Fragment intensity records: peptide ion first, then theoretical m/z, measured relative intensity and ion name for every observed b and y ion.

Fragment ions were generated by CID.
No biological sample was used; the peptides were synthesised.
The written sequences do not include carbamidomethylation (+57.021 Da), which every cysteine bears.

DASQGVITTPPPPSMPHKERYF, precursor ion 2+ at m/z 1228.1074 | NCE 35
402.16; 2 <b4>
459.18; 1 <b5>
485.25; 4 <y3>
558.25; 3 <b6>
614.29; 3 <y4>
671.34; 4 <b7>
694.84; 5 <y11++>
742.39; 7 <y5>
743.37; 5 <y12++>
772.38; 1 <b8>
791.90; 20 <y13++>
842.42; 2 <y14++>
857.42; 1 <b17++>
873.43; 3 <b9>
879.45; 1 <y6>
892.94; 3 <y15++>
921.46; 1 <b18++>
949.49; 7 <y16++>
970.48; 3 <b10>
976.50; 22 <y7>
985.99; 1 <b19++>
999.02; 2 <y17++>
1027.53; 5 <y18++>
1064.04; 10 <b20++>
1067.54; 1 <b11>
1091.56; 3 <y19++>
1107.54; 4 <y8>
1135.08; 6 <y20++>
1145.57; 9 <b21++>
1164.59; 1 <b12>
1170.59; 34 <y21++>
1194.57; 2 <y9>
1261.64; 1 <b13>
1291.63; 5 <y10>
1348.67; 1 <b14>
1388.68; 10 <y11>
1479.71; 2 <b15>
1485.73; 14 <y12>
1576.77; 1 <b16>
1582.78; 100 <y13>
1683.83; 10 <y14>
1713.83; 1 <b17>
1784.88; 10 <y15>
1841.92; 1 <b18>
1897.96; 5 <y16>
1970.96; 1 <b19>

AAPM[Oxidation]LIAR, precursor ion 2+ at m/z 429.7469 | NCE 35
143.08; 1 <b2>
175.12; 1 <y1>
236.67; 1 <y4++>
240.13; 1 <b3>
246.16; 1 <y2>
310.18; 1 <y5++>
358.71; 100 <y6++>
387.17; 1 <b4>
394.23; 1 <y7++>
472.32; 1 <y4>
500.25; 1 <b5>
613.34; 1 <b6>
619.36; 1 <y5>
684.37; 1 <b7>
716.41; 6 <y6>
787.45; 1 <y7>

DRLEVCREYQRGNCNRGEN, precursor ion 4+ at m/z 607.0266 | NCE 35
193.11; 1 <b3++>
238.12; 1 <y4++>
257.63; 1 <b4++>
262.10; 1 <y2>
272.14; 10 <b2>
295.14; 1 <y5++>
307.17; 1 <b5++>
319.12; 1 <y3>
353.51; 1 <b8+++>
359.49; 1 <y9+++>
375.15; 1 <y6++>
385.22; 6 <b3>
387.18; 1 <b6++>
407.86; 6 <b9+++>
450.55; 1 <b10+++>
456.53; 3 <y11+++>
460.69; 1 <y8++>
465.23; 27 <b7++>
475.23; 5 <y4>
499.55; 11 <y12+++>
502.58; 20 <b11+++>
514.26; 74 <b4>
521.59; 10 <b12+++>
529.76; 19 <b8++>
538.74; 21 <y9++>
551.58; 34 <y13+++>
559.60; 22 <b13+++>
589.27; 16 <y5>
602.77; 1 <y10++>
604.93; 1 <y14+++>
611.29; 13 <b9++>
612.95; 38 <b14+++>
613.33; 38 <b5>
650.96; 14 <b15+++>
675.32; 100 <b10++>
680.96; 49 <y16+++>
684.30; 28 <y11++>
702.99; 8 <b16+++>
722.00; 11 <b17+++>
748.82; 39 <y12++>
749.30; 39 <y6>
765.02; 5 <b18+++>
770.69; 2 <y18+++>
773.36; 16 <b6>
781.88; 4 <b12++>
863.34; 2 <y7>
918.92; 1 <b14++>
920.36; 9 <y8>
929.46; 1 <b7>
956.42; 1 <y15++>
975.94; 1 <b15++>
1058.50; 1 <b8>
1076.46; 1 <y9>
1077.48; 1 <y17++>
1082.50; 1 <b17++>
1155.53; 1 <y18++>
1204.52; 1 <y10>
1221.57; 1 <b9>

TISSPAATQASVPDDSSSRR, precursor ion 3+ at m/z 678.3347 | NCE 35
209.63; 1 <y3++>
215.14; 3 <b2>
253.15; 1 <y4++>
296.66; 1 <y5++>
302.17; 1 <b3>
331.22; 1 <y2>
354.18; 1 <y6++>
389.20; 1 <b4>
418.25; 1 <y3>
460.22; 1 <y8++>
486.26; 1 <b5>
509.75; 1 <y9++>
557.29; 1 <b6>
588.78; 1 <y11++>
592.32; 1 <y5>
628.33; 1 <b7>
707.34; 1 <y6>
729.38; 1 <b8>
738.86; 1 <y14++>
774.37; 1 <y15++>
822.37; 1 <y7>
822.90; 20 <y16++>
857.44; 1 <b9>
866.42; 6 <y17++>
909.93; 100 <y18++>
919.42; 1 <y8>
928.47; 1 <b10>
929.94; 1 <b19++>
966.47; 1 <y19++>
1015.51; 1 <b11>
1018.49; 1 <y9>
1105.52; 1 <y10>
1114.57; 1 <b12>
1211.63; 1 <b13>
1326.65; 1 <b14>
1405.67; 1 <y13>
1441.68; 1 <b15>

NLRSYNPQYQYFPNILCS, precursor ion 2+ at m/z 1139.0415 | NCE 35
379.16; 3 <y3>
384.24; 2 <b3>
471.27; 1 <b4>
492.25; 1 <y4>
606.29; 3 <y5>
634.33; 9 <b5>
703.34; 84 <y6>
714.34; 1 <b11++>
748.37; 59 <b6>
787.87; 1 <b12++>
836.40; 4 <b13++>
845.43; 3 <b7>
850.41; 54 <y7>
893.42; 4 <b14++>
949.96; 36 <b15++>
973.48; 20 <b8>
1006.50; 54 <b16++>
1013.48; 20 <y8>
1025.48; 5 <y16++>
1082.02; 4 <y17++>
1086.52; 46 <b17++>
1141.53; 1 <y9>
1264.61; 29 <b10>
1304.60; 10 <y10>
1427.67; 57 <b11>
1432.66; 1 <y11>
1529.71; 36 <y12>
1574.74; 100 <b12>
1643.75; 6 <y13>
1671.79; 2 <b13>
1785.83; 5 <b14>
1806.82; 1 <y14>
1893.85; 2 <y15>
1898.92; 12 <b15>

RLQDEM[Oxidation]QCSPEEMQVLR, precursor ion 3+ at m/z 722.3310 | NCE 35
258.17; 1 <y4++>
270.19; 2 <b2>
288.20; 10 <y2>
323.69; 2 <y5++>
387.27; 15 <y3>
388.21; 4 <y6++>
395.18; 5 <b6++>
398.25; 8 <b3>
452.73; 5 <y7++>
459.21; 13 <b7++>
501.26; 72 <y8++>
513.28; 5 <b4>
515.33; 22 <y4>
539.23; 31 <b8++>
544.77; 20 <y9++>
582.74; 75 <b9++>
624.79; 15 <y10++>
631.27; 5 <b10++>
642.32; 11 <b5>
646.37; 23 <y5>
688.82; 13 <y11++>
695.79; 18 <b11++>
760.31; 26 <b12++>
762.34; 14 <y12++>
775.41; 15 <y6>
789.36; 10 <b6>
825.83; 18 <b13++>
826.86; 5 <y13++>
884.37; 3 <y14++>
889.86; 18 <b14++>
904.46; 10 <y7>
917.41; 16 <b7>
939.39; 42 <b15++>
995.94; 52 <b16++>
1001.51; 100 <y8>
1004.94; 1 <y16++>
1077.45; 12 <b8>
1088.54; 29 <y9>
1164.48; 41 <b9>
1248.57; 7 <y10>
1261.53; 1 <b10>
1376.63; 1 <y11>
1390.57; 1 <b11>
1519.62; 1 <b12>

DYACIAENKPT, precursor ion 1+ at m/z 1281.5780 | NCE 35
459.26; 19 <y4>
510.17; 22 <b4>
588.30; 26 <y5>
623.25; 43 <b5>
659.34; 37 <y6>
694.29; 56 <b6>
772.42; 11 <y7>
823.33; 100 <b7>
932.45; 24 <y8>
937.37; 56 <b8>
1003.49; 24 <y9>
1065.47; 45 <b9>
1162.52; 38 <b10>
1166.55; 94 <y10>

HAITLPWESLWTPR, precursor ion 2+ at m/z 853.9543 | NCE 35
272.17; 1 <y2>
322.19; 5 <b3>
373.22; 3 <y3>
410.23; 1 <b7++>
423.24; 7 <b4>
518.27; 13 <b9++>
536.32; 23 <b5>
559.30; 3 <y4>
586.30; 1 <y9++>
633.37; 1 <b6>
642.84; 1 <y10++>
667.85; 1 <b11++>
672.38; 2 <y5>
718.37; 1 <b12++>
759.41; 6 <y6>
766.90; 1 <b13++>
785.42; 1 <y13++>
819.45; 1 <b7>
888.46; 2 <y7>
948.49; 3 <b8>
1035.53; 1 <b9>
1074.54; 3 <y8>
1148.61; 2 <b10>
1171.59; 100 <y9>
1284.67; 10 <y10>
1334.69; 5 <b11>
1385.72; 21 <y11>
1435.74; 3 <b12>
1498.81; 16 <y12>
1532.79; 1 <b13>
1569.84; 3 <y13>